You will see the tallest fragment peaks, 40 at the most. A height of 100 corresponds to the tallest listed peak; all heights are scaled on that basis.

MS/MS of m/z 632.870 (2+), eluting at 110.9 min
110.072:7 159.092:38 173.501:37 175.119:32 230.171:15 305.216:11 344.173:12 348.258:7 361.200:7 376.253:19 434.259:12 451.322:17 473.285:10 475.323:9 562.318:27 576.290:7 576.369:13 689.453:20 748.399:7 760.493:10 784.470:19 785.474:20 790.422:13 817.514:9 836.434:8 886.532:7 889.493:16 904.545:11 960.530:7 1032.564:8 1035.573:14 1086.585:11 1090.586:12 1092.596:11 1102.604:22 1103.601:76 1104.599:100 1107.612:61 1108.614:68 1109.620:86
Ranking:
#1 [+304.2071]-AVTLAGSWR: 0.99
Chemical formula: C51[13C]7H94N14[15N]2O15 | Calculated mass: 1263.7260 Da | Matched intensity: 27% | Cleavages seen: 8 of 8 | Protein's organism: Mus musculus | Order not shown by the fragments: none
Peak identities:
m/z 175.12: y1
m/z 361.20: y2
m/z 576.29: y5
m/z 790.42: y7
m/z 889.49: y8
m/z 376.25: b1
m/z 475.32: b2
m/z 576.37: b3
m/z 689.45: b4
m/z 760.49: b5
m/z 817.51: b6
m/z 904.55: b7
m/z 344.17: y2-NH3
m/z 886.53: b7-H2O
m/z 348.26: a1
m/z 159.09: imm. W
m/z 305.22: whole tag

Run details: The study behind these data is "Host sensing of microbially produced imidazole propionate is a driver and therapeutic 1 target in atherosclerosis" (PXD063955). Species sampled: Mus musculus. Protein digestion was performed with trypsin. Instrument used: Orbitrap Fusion. Fragmentation used: HCD.